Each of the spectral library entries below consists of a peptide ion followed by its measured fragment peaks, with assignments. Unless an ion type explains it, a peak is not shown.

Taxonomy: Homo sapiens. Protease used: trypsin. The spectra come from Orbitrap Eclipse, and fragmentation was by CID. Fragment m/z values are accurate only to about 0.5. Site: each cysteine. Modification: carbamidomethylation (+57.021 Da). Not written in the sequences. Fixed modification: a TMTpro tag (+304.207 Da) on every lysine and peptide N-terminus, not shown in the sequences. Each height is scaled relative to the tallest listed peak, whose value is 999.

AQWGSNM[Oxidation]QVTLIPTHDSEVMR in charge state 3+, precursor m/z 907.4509
504.31 <96> (b2)
536.42 <156> (y9^2)
612.40 <70> (b8^2)
621.37 <83> (y5)
661.98 <338> (b9^2)
690.41 <141> (b3)
703.57 <323> (b10-H2O^2)
712.48 <135> (b10^2)
736.42 <69> (y6)
747.40 <64> (b4)
760.05 <246> (b11-H2O^2)
834.42 <61> (b5)
873.32 <50> (y7)
948.49 <75> (b6)
1050.69 <47> (b16^2)
1071.48 <999> (y9)
1072.48 <496> (y9 isotope)
1095.51 <64> (b7)
1184.59 <138> (y10)
1185.59 <77> (y10 isotope)
1297.66 <53> (y11)
1398.65 <104> (y12)
1399.66 <67> (y12 isotope)
1649.87 <62> (b12)
Match confidence: near certain, 99%

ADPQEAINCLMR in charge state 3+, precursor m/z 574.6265
306.21 <139> (y2)
358.74 <141> (b4^2)
403.83 <60> (y6^2)
419.25 <52> (y3)
423.39 <658> (b5^2)
439.28 <80> (y7^2)
458.85 <999> (b6^2)
491.27 <228> (b2)
503.94 <100> (y8^2)
515.39 <613> (b7^2)
616.53 <139> (y10^2)
652.50 <191> (b9^2)
693.32 <519> (y5)
694.30 <186> (y5 isotope)
708.99 <259> (b10^2)
716.39 <73> (b4)
774.52 <274> (b11^2)
806.39 <270> (y6)
807.37 <106> (y6 isotope)
845.44 <50> (b5)
877.43 <128> (y7)
878.38 <54> (y7 isotope)
916.45 <82> (b6)
1006.45 <69> (y8)
Match confidence: near certain, 99%

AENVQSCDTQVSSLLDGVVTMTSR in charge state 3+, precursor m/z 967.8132
363.19 <119> (y3)
494.26 <160> (y4)
595.34 <479> (y5)
596.31 <106> (y5 isotope)
676.35 <82> (y6-H2O)
694.35 <624> (y6)
695.45 <154> (y6 isotope)
718.45 <124> (b4)
769.02 <872> (b11^2)
803.45 <84> (b12-H2O^2)
812.53 <252> (b12^2)
846.55 <285> (b5)
850.46 <336> (y8)
851.43 <126> (y8 isotope)
903.60 <524> (b14-H2O^2)
1055.23 <272> (b17^2)
1078.57 <252> (y10)
1079.60 <114> (y10 isotope)
1095.85 <156> (b18-H2O^2)
1104.76 <999> (b18^2)
1154.30 <720> (b19^2)
1204.85 <291> (b20^2)
1261.35 <598> (b21-H2O^2)
1320.94 <169> (b22^2)
1365.66 <106> (y13)
1437.75 <110> (b10)
1536.76 <152> (b11)
1537.70 <89> (b11 isotope)
Match confidence: near certain, 99%